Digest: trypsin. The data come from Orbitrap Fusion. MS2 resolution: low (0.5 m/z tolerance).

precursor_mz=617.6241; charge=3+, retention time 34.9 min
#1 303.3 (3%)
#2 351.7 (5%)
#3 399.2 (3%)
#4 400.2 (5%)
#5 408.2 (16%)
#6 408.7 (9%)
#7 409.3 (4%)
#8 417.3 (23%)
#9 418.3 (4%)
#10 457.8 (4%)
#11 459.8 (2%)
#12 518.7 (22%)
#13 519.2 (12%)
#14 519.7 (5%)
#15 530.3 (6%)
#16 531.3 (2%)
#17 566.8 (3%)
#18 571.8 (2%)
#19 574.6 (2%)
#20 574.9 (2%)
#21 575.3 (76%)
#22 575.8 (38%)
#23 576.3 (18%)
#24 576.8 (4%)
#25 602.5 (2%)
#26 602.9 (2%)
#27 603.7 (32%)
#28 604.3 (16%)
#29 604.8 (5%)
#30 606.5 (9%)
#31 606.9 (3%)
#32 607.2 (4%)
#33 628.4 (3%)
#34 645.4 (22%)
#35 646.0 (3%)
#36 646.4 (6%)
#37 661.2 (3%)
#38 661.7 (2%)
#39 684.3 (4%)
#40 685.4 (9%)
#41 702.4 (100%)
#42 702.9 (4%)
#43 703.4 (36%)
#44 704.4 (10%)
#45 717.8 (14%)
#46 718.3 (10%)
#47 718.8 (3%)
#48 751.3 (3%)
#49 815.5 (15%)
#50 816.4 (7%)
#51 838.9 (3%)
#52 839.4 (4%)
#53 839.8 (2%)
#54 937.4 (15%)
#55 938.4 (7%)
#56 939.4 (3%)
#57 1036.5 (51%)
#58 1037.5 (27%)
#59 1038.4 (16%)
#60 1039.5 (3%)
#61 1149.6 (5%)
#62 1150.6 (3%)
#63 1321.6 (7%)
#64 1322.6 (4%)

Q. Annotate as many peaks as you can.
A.
* 303.3 = y2 +QR
* 417.3 = y3 +N
* 530.3 = y4 +L
* 645.4 = y5 +D
* 702.4 = y6 +G
* 351.7 = y6(2+)
* 815.5 = y7 +I
* 408.2 = y7(2+)
* 457.8 = y8(2+) +V
* 751.3 = b6
* 937.4 = b8 +GE
* 1036.5 = b9 +V
* 518.7 = b9(2+)
* 1149.6 = b10 +I
* 575.3 = b10(2+)
* 603.7 = b11(2+) +G
* 1321.6 = b12 +D
* 717.8 = b13(2+) +L
* 838.9 = b15(2+) +NQ
* 400.2 = y3-NH3
* 628.4 = y5-NH3
* 684.3 = y6-H2O
* 685.4 = y6-NH3
* 418.3 = y3 iso1
* 531.3 = y4 iso1
* 816.4 = y7 iso1
* 938.4 = b8 iso1
* 1037.5 = b9 iso1
* 1150.6 = b10 iso1
* 1322.6 = b12 iso1

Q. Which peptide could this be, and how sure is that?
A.
1. TPEEYMGEVIGDLNQR (confidence 99%)

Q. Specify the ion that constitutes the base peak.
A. The peak at m/z 702.4 comes from y6, that is, the last 6 residues (GDLNQR), charge 1+.

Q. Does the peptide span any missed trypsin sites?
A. Zero missed sites.